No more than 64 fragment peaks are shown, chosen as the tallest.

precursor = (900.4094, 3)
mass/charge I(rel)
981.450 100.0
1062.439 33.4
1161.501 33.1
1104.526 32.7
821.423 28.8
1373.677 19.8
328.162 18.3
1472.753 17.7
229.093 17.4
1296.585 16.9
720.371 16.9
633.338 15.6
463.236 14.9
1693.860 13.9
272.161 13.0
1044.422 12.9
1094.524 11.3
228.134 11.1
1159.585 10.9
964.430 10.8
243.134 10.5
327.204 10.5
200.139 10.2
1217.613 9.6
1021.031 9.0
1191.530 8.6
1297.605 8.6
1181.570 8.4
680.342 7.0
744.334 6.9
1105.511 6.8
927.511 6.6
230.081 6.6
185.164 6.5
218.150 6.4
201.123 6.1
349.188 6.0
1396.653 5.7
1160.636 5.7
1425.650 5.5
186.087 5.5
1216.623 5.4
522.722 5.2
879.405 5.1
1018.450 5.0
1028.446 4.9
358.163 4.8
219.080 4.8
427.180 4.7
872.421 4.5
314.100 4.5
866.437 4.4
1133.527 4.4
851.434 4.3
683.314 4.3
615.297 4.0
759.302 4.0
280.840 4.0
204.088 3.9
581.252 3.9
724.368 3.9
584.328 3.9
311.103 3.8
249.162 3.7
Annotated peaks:
200.14: y2-18
201.12: y2-17
218.15: y2
228.13: int VQ
243.13: int LE
327.20: b3
349.19: y3
358.16: int LED
463.24: y4
633.34: y6
720.37: y7
744.33: b6
821.42: y8
964.43: y9-17
981.45: y9
1044.42: b9-18
1062.44: b9
1094.52: y10
1161.50: b10
1181.57: y11
1296.59: y12
1425.65: y13
Putative peptide: VVQEQC(cam)C(cam)SAVLEDSIC(cam)TSGINMAK
Match confidence: very strong
Molecular formula: C108H183N31O41S4; Theoretical neutral mass: 2698.2071 Da; Precursor mass error: -0.3 ppm; Explained intensity: 54%; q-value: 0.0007; Protein: Fibulin-1 (fbln1, O42182); Organism: Danio rerio; Measured neutral mass: 2698.206 Da; Order not shown by the fragments: V1-Q3, E4-C6, C7-A9, G19-I20, A23-K24

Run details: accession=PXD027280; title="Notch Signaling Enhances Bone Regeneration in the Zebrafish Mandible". Species sampled: Danio rerio. The sample: material: regenerating mandible tissue. Protein cleavage by trypsin. Data acquired on Q Exactive HF. Note that fragments of known charge are reported as if singly charged.